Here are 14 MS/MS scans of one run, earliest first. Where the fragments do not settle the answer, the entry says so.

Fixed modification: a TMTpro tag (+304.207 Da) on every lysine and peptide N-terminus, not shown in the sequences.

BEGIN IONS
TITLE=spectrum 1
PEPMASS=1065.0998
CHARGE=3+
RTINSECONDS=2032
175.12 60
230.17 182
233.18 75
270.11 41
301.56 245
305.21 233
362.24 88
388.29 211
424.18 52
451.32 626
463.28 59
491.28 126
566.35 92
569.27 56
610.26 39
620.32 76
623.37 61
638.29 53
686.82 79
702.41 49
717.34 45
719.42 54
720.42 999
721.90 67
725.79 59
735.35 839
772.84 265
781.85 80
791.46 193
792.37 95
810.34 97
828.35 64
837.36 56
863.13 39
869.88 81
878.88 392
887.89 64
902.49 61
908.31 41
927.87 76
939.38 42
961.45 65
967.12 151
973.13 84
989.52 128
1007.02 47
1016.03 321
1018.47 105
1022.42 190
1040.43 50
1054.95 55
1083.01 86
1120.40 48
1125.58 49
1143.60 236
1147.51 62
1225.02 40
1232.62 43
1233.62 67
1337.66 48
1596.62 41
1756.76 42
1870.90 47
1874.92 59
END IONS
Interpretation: GEEDGPEERS(+79.97)GDET(+79.97)PGS(+79.97)EAPGDK [confident]
Bonds covered: 12 of 22
Interpreted peaks:
* 270.11 = int. DGP
* 305.21 = whole tag
* 362.24 = b1
* 451.32 = y1
* 463.28 = a2
* 491.28 = b2
* 566.35 = y2
* 620.32 = b3
* 623.37 = y3
* 686.82 = b10-H3PO4 2+
* 702.41 = y4-H2O
* 717.34 = b4-H2O
* 720.42 = y4
* 735.35 = b4
* 772.84 = b12-H3PO4 2+
* 791.46 = y5
* 792.37 = b5
* 837.36 = b13-H3PO4 2+
* 902.49 = y6-H2O
* 927.87 = b14-H3PO4 2+
* 989.52 = y7-H3PO4
* 1018.47 = b7
* 1143.60 = y9-H3PO4
* 1147.51 = b8

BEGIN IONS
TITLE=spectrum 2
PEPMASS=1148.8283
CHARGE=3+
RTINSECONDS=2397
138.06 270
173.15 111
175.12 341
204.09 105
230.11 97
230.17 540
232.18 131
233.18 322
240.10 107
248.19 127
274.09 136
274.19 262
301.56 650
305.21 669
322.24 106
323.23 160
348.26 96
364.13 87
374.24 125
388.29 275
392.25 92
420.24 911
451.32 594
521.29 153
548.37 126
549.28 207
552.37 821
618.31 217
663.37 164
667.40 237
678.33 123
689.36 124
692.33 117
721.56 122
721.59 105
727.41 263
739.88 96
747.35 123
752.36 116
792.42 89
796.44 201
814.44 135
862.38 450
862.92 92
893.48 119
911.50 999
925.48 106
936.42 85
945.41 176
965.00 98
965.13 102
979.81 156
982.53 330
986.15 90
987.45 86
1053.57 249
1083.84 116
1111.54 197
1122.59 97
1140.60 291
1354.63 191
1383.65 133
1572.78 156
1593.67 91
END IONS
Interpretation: DES(+79.97)EDT(+79.97)KEEEEGGEGEEEDTK with an M+1 precursor [confident]
Bonds covered: 9 of 20; Protein: Neurofilament light polypeptide (Nefl, P08551); Position in protein: 501-521
Interpreted peaks:
* 305.21 = whole tag
* 392.25 = a1
* 420.24 = b1
* 451.32 = y1
* 521.29 = a2
* 549.28 = b2
* 552.37 = y2
* 618.31 = b3-H3PO4
* 667.40 = y3
* 747.35 = b4-H3PO4
* 796.44 = y4
* 862.38 = b5-H3PO4
* 925.48 = y5
* 1111.54 = y7
* 1354.63 = y10

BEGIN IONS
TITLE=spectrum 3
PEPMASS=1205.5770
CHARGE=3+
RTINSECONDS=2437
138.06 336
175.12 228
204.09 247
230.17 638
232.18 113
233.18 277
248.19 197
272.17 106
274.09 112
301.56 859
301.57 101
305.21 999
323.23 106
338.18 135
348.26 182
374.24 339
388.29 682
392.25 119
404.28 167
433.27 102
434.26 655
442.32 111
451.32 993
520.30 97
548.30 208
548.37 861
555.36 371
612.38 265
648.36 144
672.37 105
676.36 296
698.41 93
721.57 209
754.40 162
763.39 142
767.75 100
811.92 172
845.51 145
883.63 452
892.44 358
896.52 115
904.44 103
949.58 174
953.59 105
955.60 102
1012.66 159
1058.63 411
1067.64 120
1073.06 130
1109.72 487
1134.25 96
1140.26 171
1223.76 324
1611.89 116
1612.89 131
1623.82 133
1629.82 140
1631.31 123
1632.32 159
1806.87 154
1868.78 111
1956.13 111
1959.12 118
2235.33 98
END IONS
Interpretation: ENQSEGKGS(+79.97)DS(+79.97)DSEGDNPEKK with an M+1 precursor [probable] / ENQSEGKGS(+79.97)DSDS(+79.97)EGDNPEKK with an M+1 precursor [unlikely]
Too few site-determining ions to place the modification firmly.
Bonds covered: 12 of 20; Protein: Vacuolar protein sorting-associated protein 4A (Vps4a, Q8VEJ9); Position in protein: 87-107
Interpreted peaks, taking the likeliest candidate:
* 305.21 = whole tag
* 434.26 = b1
* 442.32 = y2 2+
* 451.32 = y1
* 520.30 = a2
* 548.30 = b2
* 555.36 = y4 2+
* 612.38 = y5 2+
* 648.36 = a3
* 676.36 = b3
* 698.41 = y7 2+
* 754.40 = b9-H3PO4 2+
* 763.39 = b4
* 811.92 = b10-H3PO4 2+
* 883.63 = y2
* 892.44 = b5
* 1012.66 = y3
* 1109.72 = y4
* 1223.76 = y5
* 1611.89 = y9
* 1612.89 = y9 isotope

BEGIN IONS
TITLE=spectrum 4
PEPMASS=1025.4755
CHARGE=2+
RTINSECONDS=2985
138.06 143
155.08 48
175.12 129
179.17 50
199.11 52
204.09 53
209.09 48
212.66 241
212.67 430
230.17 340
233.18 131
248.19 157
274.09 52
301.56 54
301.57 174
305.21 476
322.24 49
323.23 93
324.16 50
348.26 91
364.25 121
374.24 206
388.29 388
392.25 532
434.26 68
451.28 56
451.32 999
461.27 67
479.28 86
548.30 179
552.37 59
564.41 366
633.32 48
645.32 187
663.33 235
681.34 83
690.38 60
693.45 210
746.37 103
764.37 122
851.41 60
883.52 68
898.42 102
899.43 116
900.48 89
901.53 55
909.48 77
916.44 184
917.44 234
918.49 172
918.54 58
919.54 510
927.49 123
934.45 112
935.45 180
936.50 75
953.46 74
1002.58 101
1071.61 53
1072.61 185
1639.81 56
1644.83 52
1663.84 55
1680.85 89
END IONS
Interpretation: SSSDT(+79.97)ST(+79.97)PEELK with an M+1 precursor [possible] / SSSDTS(+79.97)T(+79.97)PEELK with an M+1 precursor [unlikely] / SSS(+79.97)DTST(+79.97)PEELK with an M+1 precursor [unlikely]
Too few site-determining ions to place the modification firmly.
Interpreted peaks, taking the likeliest candidate:
* 305.21 = whole tag
* 364.25 = a1
* 392.25 = b1
* 451.28 = a2
* 451.32 = y1
* 461.27 = b2-H2O
* 479.28 = b2
* 548.30 = b3-H2O
* 564.41 = y2
* 663.33 = b4-H2O
* 681.34 = b4
* 693.45 = y3
* 764.37 = b5-H3PO4
* 851.41 = b6-H3PO4
* 901.53 = y5-H2O
* 919.54 = y5
* 1002.58 = y6-H3PO4

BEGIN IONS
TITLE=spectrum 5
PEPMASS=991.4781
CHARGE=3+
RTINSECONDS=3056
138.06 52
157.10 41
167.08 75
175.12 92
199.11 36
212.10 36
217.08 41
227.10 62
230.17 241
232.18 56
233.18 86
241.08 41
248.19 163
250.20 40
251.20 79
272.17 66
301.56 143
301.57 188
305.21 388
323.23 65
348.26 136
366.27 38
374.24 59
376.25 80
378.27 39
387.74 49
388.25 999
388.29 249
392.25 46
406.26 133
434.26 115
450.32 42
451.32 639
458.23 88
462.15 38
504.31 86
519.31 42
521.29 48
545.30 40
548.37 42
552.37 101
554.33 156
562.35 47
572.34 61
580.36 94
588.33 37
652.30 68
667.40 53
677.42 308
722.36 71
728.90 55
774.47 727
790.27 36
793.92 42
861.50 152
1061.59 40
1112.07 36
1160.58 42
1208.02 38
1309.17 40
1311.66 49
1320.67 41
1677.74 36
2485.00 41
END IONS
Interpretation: T(+79.97)PS(+79.97)PKEEDEEAESPPEK with an M+1 precursor [probable]
Bonds covered: 6 of 16; Protein: Nuclear ubiquitous casein and cyclin-dependent kinase substrate 1 (Nucks1, Q80XU3); Position in protein: 202-218
Interpreted peaks:
* 305.21 = whole tag
* 387.74 = y4 2+
* 451.32 = y1
* 562.35 = y2-H2O
* 580.36 = y2
* 652.30 = b3-H3PO4
* 677.42 = y3
* 774.47 = y4
* 861.50 = y5
* 1061.59 = y7

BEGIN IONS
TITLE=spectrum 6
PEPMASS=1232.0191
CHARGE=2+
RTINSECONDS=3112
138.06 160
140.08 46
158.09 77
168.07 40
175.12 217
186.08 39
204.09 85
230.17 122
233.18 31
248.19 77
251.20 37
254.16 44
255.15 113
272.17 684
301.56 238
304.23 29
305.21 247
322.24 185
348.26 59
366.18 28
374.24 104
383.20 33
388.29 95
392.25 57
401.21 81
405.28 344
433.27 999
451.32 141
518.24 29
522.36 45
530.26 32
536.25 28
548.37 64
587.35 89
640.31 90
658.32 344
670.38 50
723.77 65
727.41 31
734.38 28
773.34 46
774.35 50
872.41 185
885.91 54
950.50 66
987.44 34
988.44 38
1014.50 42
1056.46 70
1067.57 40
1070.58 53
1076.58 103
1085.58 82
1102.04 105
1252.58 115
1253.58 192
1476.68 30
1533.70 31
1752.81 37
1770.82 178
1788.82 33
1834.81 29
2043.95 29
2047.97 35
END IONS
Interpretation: QPGM(+15.99)GPGS(+79.97)PVS(+79.97)DVDQEEPR with an M+1 precursor [confident]
Bonds covered: 11 of 18; Protein: Phospholipid phosphatase-related protein type 3 (Plppr3, Q7TPB0); Position in protein: 634-652
Interpreted peaks:
* 158.09 = y1-NH3
* 175.12 = y1
* 254.16 = y2-H2O
* 255.15 = y2-NH3
* 272.17 = y2
* 305.21 = whole tag
* 383.20 = y3-H2O
* 401.21 = y3
* 405.28 = a1
* 433.27 = b1
* 530.26 = y4
* 587.35 = b3
* 640.31 = y5-H2O
* 658.32 = y5
* 670.38 = b4-CH4SO
* 727.41 = b5-CH4SO
* 734.38 = b4
* 773.34 = y6
* 774.35 = y6 isotope
* 872.41 = y7
* 987.44 = y8
* 988.44 = y8 isotope
* 1014.50 = b8-H3PO4
* 1056.46 = y9-H3PO4
* 1252.58 = y11-H3PO4
* 1253.58 = y11-H3PO4 isotope
* 1834.81 = b15-H3PO4

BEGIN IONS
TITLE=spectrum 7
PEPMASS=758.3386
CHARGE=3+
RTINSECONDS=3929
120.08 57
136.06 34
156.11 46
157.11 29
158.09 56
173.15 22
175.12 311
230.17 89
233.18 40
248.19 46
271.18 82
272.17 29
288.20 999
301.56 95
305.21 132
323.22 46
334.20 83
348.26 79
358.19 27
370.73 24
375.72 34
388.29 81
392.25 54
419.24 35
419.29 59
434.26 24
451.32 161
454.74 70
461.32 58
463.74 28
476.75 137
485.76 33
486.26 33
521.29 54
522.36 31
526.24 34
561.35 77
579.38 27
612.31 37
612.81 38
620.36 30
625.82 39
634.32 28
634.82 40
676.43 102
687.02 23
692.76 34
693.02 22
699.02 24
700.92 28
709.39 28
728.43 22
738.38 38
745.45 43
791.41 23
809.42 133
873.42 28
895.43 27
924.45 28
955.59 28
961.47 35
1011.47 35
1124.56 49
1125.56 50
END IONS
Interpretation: RHS(+79.97)TS(+79.97)DLSDATFSDIR with an M+1 precursor [possible] / RHS(+79.97)T(+79.97)SDLSDATFSDIR with an M+1 precursor [unlikely]
Too few site-determining ions to place the modification firmly.
Protein: Rho GTPase-activating protein 23 (Arhgap23, Q69ZH9); Position in protein: 671-686
Interpreted peaks, taking the likeliest candidate:
* 120.08 = immonium F
* 157.11 = y1-H2O
* 158.09 = y1-NH3
* 175.12 = y1
* 271.18 = y2-NH3
* 288.20 = y2
* 305.21 = whole tag
* 334.20 = b3-H3PO4 2+
* 461.32 = b1
* 738.38 = y6
* 791.41 = y7-H2O
* 809.42 = y7
* 924.45 = y8
* 1011.47 = y9
* 1124.56 = y10
* 1125.56 = y10 isotope

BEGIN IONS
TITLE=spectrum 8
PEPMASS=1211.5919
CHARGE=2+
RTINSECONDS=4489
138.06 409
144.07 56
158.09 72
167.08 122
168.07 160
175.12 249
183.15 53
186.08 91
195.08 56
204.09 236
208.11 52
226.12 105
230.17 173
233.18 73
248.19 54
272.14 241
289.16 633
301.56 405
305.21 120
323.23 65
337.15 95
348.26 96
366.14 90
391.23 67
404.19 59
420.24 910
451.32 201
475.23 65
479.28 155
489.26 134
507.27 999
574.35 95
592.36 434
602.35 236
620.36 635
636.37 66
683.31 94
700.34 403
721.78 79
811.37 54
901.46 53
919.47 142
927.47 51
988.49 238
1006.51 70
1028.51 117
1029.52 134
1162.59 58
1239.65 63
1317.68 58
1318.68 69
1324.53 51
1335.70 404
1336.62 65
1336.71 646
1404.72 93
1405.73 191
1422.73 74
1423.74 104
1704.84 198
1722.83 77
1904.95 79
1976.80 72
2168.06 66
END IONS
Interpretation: DSLPSDSPPIT(+79.97)VQPQAN(+0.98)NR with an M+1 precursor [probable]
Bonds covered: 11 of 18; Protein: Late secretory pathway protein AVL9 homolog (Avl9, Q80U56); Position in protein: 362-380
Interpreted peaks:
* 158.09 = y1-NH3
* 175.12 = y1
* 226.12 = int. QP
* 272.14 = y2-NH3
* 289.16 = y2
* 305.21 = whole tag
* 404.19 = y3
* 420.24 = b1
* 475.23 = y4
* 479.28 = a2
* 489.26 = b2-H2O
* 507.27 = b2
* 592.36 = a3
* 602.35 = b3-H2O
* 620.36 = b3
* 683.31 = y6-NH3
* 700.34 = y6
* 811.37 = y7-NH3
* 901.46 = b6-H2O
* 919.47 = b6
* 927.47 = y8
* 988.49 = b7-H2O
* 1006.51 = b7
* 1317.68 = y12-H3PO4
* 1318.68 = y12-H3PO4 isotope
* 1404.72 = y13-H3PO4
* 1405.73 = y13-H3PO4 isotope

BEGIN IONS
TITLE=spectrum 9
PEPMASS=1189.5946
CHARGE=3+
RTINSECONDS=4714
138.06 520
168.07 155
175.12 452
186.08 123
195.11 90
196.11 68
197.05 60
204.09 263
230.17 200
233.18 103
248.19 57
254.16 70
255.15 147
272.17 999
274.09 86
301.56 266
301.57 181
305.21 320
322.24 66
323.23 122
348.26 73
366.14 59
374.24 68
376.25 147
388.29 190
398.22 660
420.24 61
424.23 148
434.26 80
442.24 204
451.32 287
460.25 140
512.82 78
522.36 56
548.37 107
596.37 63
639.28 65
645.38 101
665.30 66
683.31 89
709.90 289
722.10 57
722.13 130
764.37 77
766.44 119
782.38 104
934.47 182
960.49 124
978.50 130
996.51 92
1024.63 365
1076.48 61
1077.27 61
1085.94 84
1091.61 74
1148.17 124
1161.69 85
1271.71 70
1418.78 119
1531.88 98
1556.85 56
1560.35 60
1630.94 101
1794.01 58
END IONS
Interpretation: AKTDHGAEIVYKS(+79.97)PVVS(+79.97)GDTS(+79.97)PR [probable]
Bonds covered: 10 of 22; Protein: Microtubule-associated protein tau (Mapt, P10637); Position in protein: 676-698
Interpreted peaks:
* 175.12 = y1
* 254.16 = y2-H2O
* 255.15 = y2-NH3
* 272.17 = y2
* 305.21 = whole tag
* 348.26 = a1
* 366.14 = int. VVS(+79.97)
* 376.25 = b1
* 442.24 = y4-H3PO4
* 512.82 = b4 2+
* 645.38 = b7 2+
* 709.90 = b8 2+
* 766.44 = b9 2+
* 1024.63 = b4
* 1076.48 = y10-H3PO4
* 1148.17 = b13-H3PO4 2+
* 1161.69 = b5
* 1418.78 = b8
* 1531.88 = b9
* 1630.94 = b10
* 1794.01 = b11

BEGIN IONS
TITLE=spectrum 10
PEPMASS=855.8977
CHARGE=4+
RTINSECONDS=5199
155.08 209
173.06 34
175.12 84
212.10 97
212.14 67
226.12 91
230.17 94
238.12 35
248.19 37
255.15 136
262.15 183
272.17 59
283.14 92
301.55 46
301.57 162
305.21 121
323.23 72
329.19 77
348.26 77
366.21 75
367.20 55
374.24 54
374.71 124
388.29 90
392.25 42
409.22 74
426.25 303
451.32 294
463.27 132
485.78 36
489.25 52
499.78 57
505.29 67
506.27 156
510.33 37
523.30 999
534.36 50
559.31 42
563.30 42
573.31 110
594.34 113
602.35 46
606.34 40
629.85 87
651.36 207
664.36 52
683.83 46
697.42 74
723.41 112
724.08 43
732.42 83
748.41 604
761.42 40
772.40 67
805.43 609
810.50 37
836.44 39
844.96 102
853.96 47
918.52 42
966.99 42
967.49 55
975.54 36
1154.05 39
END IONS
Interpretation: RRS(+79.97)TLFLS(+79.97)TDAGDEDGGDSGLGPGAPPGPR with an M+1 precursor [unlikely] / RRST(+79.97)LFLS(+79.97)TDAGDEDGGDSGLGPGAPPGPR with an M+1 precursor [unlikely] / RRS(+79.97)TLFLSTDAGDEDGGDS(+79.97)GLGPGAPPGPR with an M+1 precursor [unlikely] / RRST(+79.97)LFLSTDAGDEDGGDS(+79.97)GLGPGAPPGPR with an M+1 precursor [unlikely]
Too few site-determining ions to place the modification firmly.
Protein: SH3 and multiple ankyrin repeat domains protein 1 (Shank1, D3YZU1); Position in protein: 1256-1285
Interpreted peaks, taking the likeliest candidate:
* 155.08 = int. GP
* 173.06 = int. GD
* 175.12 = y1
* 212.10 = int. GPG
* 226.12 = int. PGA
* 255.15 = y2-NH3
* 262.15 = y5 2+
* 272.17 = y2
* 283.14 = int. GPGA
* 305.21 = whole tag
* 329.19 = y3
* 374.71 = y8 2+
* 409.22 = y4-NH3
* 426.25 = y4
* 499.78 = b5 2+
* 506.27 = y5-NH3
* 523.30 = y5
* 573.31 = b6 2+
* 594.34 = y6
* 629.85 = b7 2+
* 651.36 = y7
* 664.36 = b8-H3PO4 2+
* 748.41 = y8
* 772.40 = b10-H3PO4 2+
* 805.43 = y9
* 918.52 = y10
* 975.54 = y11

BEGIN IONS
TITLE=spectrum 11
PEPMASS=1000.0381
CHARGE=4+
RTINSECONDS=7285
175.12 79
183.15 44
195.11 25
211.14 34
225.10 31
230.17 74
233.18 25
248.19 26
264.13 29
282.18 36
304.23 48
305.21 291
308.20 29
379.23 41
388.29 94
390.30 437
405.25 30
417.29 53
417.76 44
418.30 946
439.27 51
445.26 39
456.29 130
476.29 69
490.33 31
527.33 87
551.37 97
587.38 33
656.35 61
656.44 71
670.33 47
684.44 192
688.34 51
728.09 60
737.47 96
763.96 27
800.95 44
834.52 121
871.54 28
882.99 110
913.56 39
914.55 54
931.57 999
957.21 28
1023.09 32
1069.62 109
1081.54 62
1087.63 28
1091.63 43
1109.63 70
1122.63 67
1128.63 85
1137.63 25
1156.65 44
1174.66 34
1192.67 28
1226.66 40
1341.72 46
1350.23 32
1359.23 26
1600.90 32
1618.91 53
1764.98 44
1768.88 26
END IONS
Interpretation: LPPGKPGVGDVSRPFS(+79.97)PPIHSSS(+79.97)PPPIAPLAR with an M+1 precursor [likely] / LPPGKPGVGDVS(+79.97)RPFSPPIHSSS(+79.97)PPPIAPLAR with an M+1 precursor [unlikely] / LPPGKPGVGDVSRPFS(+79.97)PPIHSS(+79.97)SPPPIAPLAR with an M+1 precursor [unlikely]
Too few site-determining ions to place the modification firmly.
Protein: SH3-containing GRB2-like protein 3-interacting protein 1 (Sgip1, Q8VD37); Position in protein: 469-500
Interpreted peaks, taking the likeliest candidate:
* 175.12 = y1
* 183.15 = int. PI-CO
* 195.11 = int. PP
* 211.14 = int. PI
* 225.10 = int. HS
* 282.18 = int. PIA
* 305.21 = whole tag
* 308.20 = int. PPI
* 379.23 = int. PPIA
* 390.30 = a1
* 405.25 = int. PPPI
* 417.76 = y8 2+
* 418.30 = b1
* 439.27 = y4-NH3
* 445.26 = int. PPIH
* 456.29 = y4
* 476.29 = int. PPPIA
* 490.33 = int. GK
* 527.33 = y5
* 551.37 = b5 2+
* 587.38 = int. PGK
* 684.44 = int. PPGK
* 737.47 = y7
* 763.96 = b10 2+
* 834.52 = y8
* 914.55 = y9-NH3
* 931.57 = y9
* 1081.54 = y10-NH3
* 1087.63 = y11-H3PO4
* 1091.63 = b16-H3PO4 2+
* 1174.66 = y12-H3PO4
* 1618.91 = y16-H3PO4

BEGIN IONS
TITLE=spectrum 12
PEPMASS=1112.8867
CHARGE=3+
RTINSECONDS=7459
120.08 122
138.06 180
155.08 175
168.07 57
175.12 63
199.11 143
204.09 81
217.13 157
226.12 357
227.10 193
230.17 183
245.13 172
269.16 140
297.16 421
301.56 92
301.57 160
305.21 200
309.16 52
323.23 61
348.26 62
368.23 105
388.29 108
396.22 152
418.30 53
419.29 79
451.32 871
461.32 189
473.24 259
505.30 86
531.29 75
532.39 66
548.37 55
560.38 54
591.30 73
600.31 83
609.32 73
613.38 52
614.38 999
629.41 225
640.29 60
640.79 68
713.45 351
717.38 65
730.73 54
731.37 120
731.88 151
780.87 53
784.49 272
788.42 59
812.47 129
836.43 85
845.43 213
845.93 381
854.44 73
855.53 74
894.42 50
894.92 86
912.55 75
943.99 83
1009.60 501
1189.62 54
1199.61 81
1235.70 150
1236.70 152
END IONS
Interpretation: RVSGGSGSS(+79.97)SS(+79.97)PFLDLTPEPGAAVYK with an M+2 precursor [unlikely] / RVS(+79.97)GGSGSSSS(+79.97)PFLDLTPEPGAAVYK with an M+2 precursor [unlikely] / RVSGGS(+79.97)GSSSS(+79.97)PFLDLTPEPGAAVYK with an M+2 precursor [unlikely] / RVSGGSGS(+79.97)SSS(+79.97)PFLDLTPEPGAAVYK with an M+2 precursor [unlikely]
Too few site-determining ions to place the modification firmly.
Interpreted peaks, taking the likeliest candidate:
* 120.08 = immonium F
* 155.08 = int. PG
* 199.11 = int. TP
* 217.13 = int. PF-CO
* 226.12 = int. PGA
* 227.10 = int. PE
* 245.13 = int. PF
* 297.16 = int. PGAA
* 305.21 = whole tag
* 396.22 = int. PGAAV
* 451.32 = y1
* 461.32 = b1
* 473.24 = int. PFLD
* 505.30 = y7 2+
* 532.39 = a2
* 560.38 = b2
* 614.38 = y2
* 629.41 = b3-H2O
* 713.45 = y3
* 784.49 = y4
* 855.53 = y5
* 894.42 = b15-H3PO4 2+
* 894.92 = b15-H3PO4 2+ isotope
* 912.55 = y6
* 1009.60 = y7
* 1235.70 = y9
* 1236.70 = y9 isotope

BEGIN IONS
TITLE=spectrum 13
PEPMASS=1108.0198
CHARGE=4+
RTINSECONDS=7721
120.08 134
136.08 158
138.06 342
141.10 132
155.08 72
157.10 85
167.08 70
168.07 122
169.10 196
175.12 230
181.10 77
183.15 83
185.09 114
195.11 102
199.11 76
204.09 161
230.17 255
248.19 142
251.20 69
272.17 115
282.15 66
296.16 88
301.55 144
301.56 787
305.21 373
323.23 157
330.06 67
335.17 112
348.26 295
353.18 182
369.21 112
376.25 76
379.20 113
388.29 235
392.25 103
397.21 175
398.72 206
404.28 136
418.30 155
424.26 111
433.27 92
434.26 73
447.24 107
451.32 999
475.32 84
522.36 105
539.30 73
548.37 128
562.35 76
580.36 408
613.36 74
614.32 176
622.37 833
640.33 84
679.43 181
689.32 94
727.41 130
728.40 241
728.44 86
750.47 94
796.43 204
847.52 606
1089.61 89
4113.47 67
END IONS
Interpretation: GHDLS(+79.97)PLASDILTNTS(+79.97)GSM(+15.99)DEGDDYLPPTTPAVEK with an M+1 precursor [unlikely] / GHDLS(+79.97)PLASDILT(+79.97)NTSGSM(+15.99)DEGDDYLPPTTPAVEK with an M+1 precursor [unlikely] / GHDLS(+79.97)PLASDILTNTSGS(+79.97)M(+15.99)DEGDDYLPPTTPAVEK with an M+1 precursor [unlikely] / GHDLS(+79.97)PLASDILTNT(+79.97)SGSM(+15.99)DEGDDYLPPTTPAVEK with an M+1 precursor [unlikely]
Too few site-determining ions to place the modification firmly.
Interpreted peaks, taking the likeliest candidate:
* 136.08 = immonium Y
* 141.10 = int. PA-CO
* 169.10 = int. PA
* 181.10 = int. PT-H2O
* 195.11 = int. PP
* 199.11 = int. PT
* 296.16 = int. PPT
* 305.21 = whole tag
* 369.21 = int. PLAS
* 397.21 = int. PPTT
* 398.72 = b5-H3PO4 2+
* 424.26 = y5 2+
* 447.24 = b6-H3PO4 2+
* 451.32 = y1
* 539.30 = b8-H3PO4 2+
* 562.35 = y2-H2O
* 580.36 = y2
* 613.36 = y9-H2O 2+
* 614.32 = b3
* 622.37 = y9 2+
* 640.33 = b10-H3PO4 2+
* 679.43 = y3
* 689.32 = b10 2+
* 727.41 = b4
* 750.47 = y4
* 796.43 = b5-H3PO4
* 847.52 = y5

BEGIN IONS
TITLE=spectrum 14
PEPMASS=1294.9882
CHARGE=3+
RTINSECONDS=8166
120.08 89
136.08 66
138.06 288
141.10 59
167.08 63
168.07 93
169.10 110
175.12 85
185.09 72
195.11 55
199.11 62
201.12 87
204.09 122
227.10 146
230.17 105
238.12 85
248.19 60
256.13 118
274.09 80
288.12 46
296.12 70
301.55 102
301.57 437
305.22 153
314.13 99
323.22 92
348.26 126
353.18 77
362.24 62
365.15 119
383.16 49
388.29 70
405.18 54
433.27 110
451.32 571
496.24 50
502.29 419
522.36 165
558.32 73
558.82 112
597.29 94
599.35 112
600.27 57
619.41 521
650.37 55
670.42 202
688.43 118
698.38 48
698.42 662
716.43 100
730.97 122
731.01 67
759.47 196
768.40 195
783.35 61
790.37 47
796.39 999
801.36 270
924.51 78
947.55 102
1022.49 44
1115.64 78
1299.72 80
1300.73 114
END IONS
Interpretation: GAS(+79.97)PVPESSLTADLLSVDAFAAPSPASTAS(+79.97)PAK with an M+2 precursor [probable]
Bonds covered: 8 of 32; Protein: Clathrin coat assembly protein AP180 (Snap91, Q61548); Position in protein: 598-630
Interpreted peaks:
* 120.08 = immonium F
* 141.10 = int. AP-CO
* 167.08 = int. PS-H2O
* 169.10 = int. AP
* 185.09 = int. PS
* 199.11 = int. PE-CO
* 201.12 = int. SL
* 227.10 = int. PE
* 238.12 = int. APS-H2O
* 256.13 = int. APS
* 288.12 = int. TAD
* 296.12 = int. PES-H2O
* 305.22 = whole tag
* 314.13 = int. PES
* 353.18 = int. APSP
* 362.24 = b1
* 405.18 = int. DAFA
* 433.27 = b2
* 451.32 = y1
* 502.29 = b3-H3PO4
* 522.36 = y2
* 558.32 = y9-H3PO4 2+
* 558.82 = y9-H3PO4 2+ isotope
* 597.29 = int. PVPESS
* 599.35 = b4-H3PO4
* 600.27 = b3
* 619.41 = y3
* 650.37 = y11-H3PO4 2+
* 688.43 = y4-H3PO4
* 698.42 = b5-H3PO4
* 759.47 = y5-H3PO4
* 768.40 = y4-H2O
* 796.39 = b5
* 924.51 = b7-H3PO4
* 947.55 = y7-H3PO4
* 1022.49 = b7
* 1115.64 = y9-H3PO4
* 1299.72 = y11-H3PO4
* 1300.73 = y11-H3PO4 isotope

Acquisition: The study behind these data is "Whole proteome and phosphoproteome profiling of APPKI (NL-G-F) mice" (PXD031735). Origin (species): Mus musculus. Brain proteome and phosphoproteome of APP knock-in (NL-G-F) mice were profiled with TMT labelling and compared with wild type controls to understand molecular changes in amyloid pathology. Protease: trypsin. Note that the data were acquired on Q Exactive HF with HCD fragmentation.